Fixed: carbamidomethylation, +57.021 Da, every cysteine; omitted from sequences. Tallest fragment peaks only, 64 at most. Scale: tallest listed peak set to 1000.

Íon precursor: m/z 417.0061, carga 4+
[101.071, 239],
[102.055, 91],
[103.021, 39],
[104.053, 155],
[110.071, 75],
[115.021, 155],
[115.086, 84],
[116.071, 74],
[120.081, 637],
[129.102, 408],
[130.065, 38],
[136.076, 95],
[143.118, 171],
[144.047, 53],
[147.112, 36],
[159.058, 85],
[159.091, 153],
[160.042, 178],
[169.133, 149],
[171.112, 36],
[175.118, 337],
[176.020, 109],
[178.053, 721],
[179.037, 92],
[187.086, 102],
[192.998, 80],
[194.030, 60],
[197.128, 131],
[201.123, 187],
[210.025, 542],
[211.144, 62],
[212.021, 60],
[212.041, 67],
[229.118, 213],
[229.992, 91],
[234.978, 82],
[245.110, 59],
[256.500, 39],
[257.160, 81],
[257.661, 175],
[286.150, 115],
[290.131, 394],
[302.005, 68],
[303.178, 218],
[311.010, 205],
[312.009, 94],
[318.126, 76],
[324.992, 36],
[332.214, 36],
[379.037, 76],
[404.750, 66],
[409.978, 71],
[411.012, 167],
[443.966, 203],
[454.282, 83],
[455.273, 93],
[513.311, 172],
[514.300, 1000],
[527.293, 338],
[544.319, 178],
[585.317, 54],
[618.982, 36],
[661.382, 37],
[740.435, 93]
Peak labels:
mz,ion
175.118,y1
303.178,y2
544.319,y4
740.435,y6
229.118,b2
585.317,b5
286.150,y2-NH3
527.293,y4-NH3
454.282,b8-H2O(2+)
201.123,a2
101.071,Imm-Q
102.055,Imm-E
ID: VEIKDVKLPVQLQR
Est. probability: 0.90
Modified residues: none | Precursor error: -1.9 ppm | Cleavages seen: 6 of 13 | Precursor neutral mass: 1663.995 Da | Residues the ladder does not order: V1-E2, I3-D5, V6-L8, P9-V10, Q11-L12

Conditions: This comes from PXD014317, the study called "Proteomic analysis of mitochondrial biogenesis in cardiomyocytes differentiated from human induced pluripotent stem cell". The study's record names Homo sapiens and Mus musculus. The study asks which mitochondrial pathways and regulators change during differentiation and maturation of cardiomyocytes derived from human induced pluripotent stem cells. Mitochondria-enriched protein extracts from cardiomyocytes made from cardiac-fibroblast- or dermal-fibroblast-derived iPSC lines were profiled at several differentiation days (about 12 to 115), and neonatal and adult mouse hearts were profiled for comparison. Experimental condition: material: heart; time: adult (90 days); extract: mitochondria-enriched protein extract. Proteolysis: trypsin. Spectrometer: Q Exactive.